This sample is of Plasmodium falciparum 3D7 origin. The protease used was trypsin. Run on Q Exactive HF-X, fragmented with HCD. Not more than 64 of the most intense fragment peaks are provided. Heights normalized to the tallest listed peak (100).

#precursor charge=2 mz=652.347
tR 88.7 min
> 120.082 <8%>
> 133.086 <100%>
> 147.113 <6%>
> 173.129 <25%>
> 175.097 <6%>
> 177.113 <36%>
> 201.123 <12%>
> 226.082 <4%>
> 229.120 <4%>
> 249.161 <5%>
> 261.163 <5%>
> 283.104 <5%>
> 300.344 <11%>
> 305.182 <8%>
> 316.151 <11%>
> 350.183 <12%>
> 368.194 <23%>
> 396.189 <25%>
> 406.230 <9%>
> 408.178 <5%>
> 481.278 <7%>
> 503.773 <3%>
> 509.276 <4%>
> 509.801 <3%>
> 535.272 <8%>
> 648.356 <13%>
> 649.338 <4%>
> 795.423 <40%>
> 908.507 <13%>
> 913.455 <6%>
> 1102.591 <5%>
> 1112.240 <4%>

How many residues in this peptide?
A total of 12 residues.

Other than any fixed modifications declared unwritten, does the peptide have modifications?
Yes, it bears cyclisation to pyroglutamate on the N-terminus.

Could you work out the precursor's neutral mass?
Neutral mass = 2 × (m/z − 1.00728) = 1302.679 Da.

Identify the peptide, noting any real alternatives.
[Gln->pyro-Glu]-QNGLIFLETSAK
Confidence in the match: secure

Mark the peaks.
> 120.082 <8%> [imm F]
> 133.086 <100%> [unassigned]
> 147.113 <6%> [y1]
> 173.129 <25%> [unassigned]
> 175.097 <6%> [unassigned]
> 177.113 <36%> [unassigned]
> 201.123 <12%> [y2-NH3]
> 226.082 <4%> [b2]
> 229.120 <4%> [unassigned]
> 249.161 <5%> [unassigned]
> 261.163 <5%> [unassigned]
> 283.104 <5%> [b3]
> 300.344 <11%> [unassigned]
> 305.182 <8%> [y3]
> 316.151 <11%> [unassigned]
> 350.183 <12%> [unassigned]
> 368.194 <23%> [a4]
> 396.189 <25%> [b4]
> 406.230 <9%> [y4]
> 408.178 <5%> [unassigned]
> 481.278 <7%> [a5]
> 503.773 <3%> [unassigned]
> 509.276 <4%> [b5]
> 509.801 <3%> [unassigned]
> 535.272 <8%> [y5]
> 648.356 <13%> [y6]
> 649.338 <4%> [unassigned]
> 795.423 <40%> [y7]
> 908.507 <13%> [y8]
> 913.455 <6%> [unassigned]
> 1102.591 <5%> [unassigned]
> 1112.240 <4%> [unassigned]